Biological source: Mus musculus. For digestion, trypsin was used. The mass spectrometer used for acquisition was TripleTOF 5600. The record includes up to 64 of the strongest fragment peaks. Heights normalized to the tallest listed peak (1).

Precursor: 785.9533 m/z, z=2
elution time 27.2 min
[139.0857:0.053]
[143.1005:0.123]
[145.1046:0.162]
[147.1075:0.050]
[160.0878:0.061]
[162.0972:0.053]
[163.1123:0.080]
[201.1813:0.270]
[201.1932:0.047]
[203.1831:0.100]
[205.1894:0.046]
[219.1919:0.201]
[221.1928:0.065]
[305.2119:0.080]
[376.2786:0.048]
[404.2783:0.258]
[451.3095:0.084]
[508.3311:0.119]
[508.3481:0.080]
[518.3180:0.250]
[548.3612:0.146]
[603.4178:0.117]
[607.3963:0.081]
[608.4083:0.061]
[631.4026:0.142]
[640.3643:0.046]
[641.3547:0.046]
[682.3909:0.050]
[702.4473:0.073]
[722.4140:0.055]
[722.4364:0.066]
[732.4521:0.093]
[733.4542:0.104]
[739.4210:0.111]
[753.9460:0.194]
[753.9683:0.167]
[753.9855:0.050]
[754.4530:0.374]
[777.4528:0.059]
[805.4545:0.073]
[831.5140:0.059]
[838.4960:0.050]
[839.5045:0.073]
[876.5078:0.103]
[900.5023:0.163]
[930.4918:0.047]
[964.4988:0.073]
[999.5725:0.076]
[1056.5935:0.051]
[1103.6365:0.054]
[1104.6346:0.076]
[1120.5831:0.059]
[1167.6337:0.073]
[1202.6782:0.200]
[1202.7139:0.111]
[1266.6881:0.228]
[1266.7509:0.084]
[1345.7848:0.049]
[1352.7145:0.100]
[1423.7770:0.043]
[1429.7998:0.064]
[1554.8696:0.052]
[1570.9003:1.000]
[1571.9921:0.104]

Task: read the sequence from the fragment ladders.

The precursor m/z of 785.9533 at charge 2+ translates to a neutral mass of 1569.892 Da.

y ions: C-terminus first, starting mass water plus a proton (19.018):
y1 451.3095: +432.2917 = K(+304.21)
y2 508.3481: +57.0386 = G
y4 722.4364: +214.0883 = a gap, perhaps D + V
y? 1167.6337: +445.1973 = an unread stretch
Final y -> MH+: 403.27 = V with the terminal +304.21

The b ions, taken from the N-terminus, build up from a proton (1.007):
b1 404.2783: +403.2710 = V with the terminal +304.21
b2 518.3180: +114.0397 = N
b3 631.4026: +113.0846 = L/I
b4 702.4473: +71.0447 = A
b6 964.4988: +262.0515 = a gap, perhaps D + M(+15.99)
b? 1120.5831: +156.0843 = a gap, perhaps R, or G + V
Last b -> MH+ - H2O (whole peptide): 432.31 = K(+304.21)

Given the precursor mass, the b ion at 702.4473 and the y ion at 722.4364 break bonds that are 147.02 apart: M(+15.99)
Given the precursor mass, the b ion at 964.4988 and the y ion at 722.4364 break bonds that are 115.03 apart: D
Given the precursor mass, the b ion at 964.4988 and the y ion at 508.3481 break bonds that are 99.06 apart: V

The spectrum is assigned to [+304.2054]-VNLAM[+15.9949]DVGK[+304.2054], calculated mass 1569.901 Da. The ladders do not distinguish L from I.

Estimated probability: 0.99
Explained peaks:
- 305.2119: intact tag
- 376.2786: a1
- 404.2783: b1
- 451.3095: y1
- 508.3481: y2
- 518.3180: b2
- 603.4178: a3
- 607.3963: y3
- 631.4026: b3
- 702.4473: b4
- 722.4364: y4
- 777.4528: parent-NH3²⁺
- 876.5078: y6-CH4SO
- 900.5023: b6-CH4SO
- 964.4988: b6
- 999.5725: b7-CH4SO
- 1056.5935: b8-CH4SO
- 1120.5831: b8
- 1167.6337: y8
- 1570.9003: parent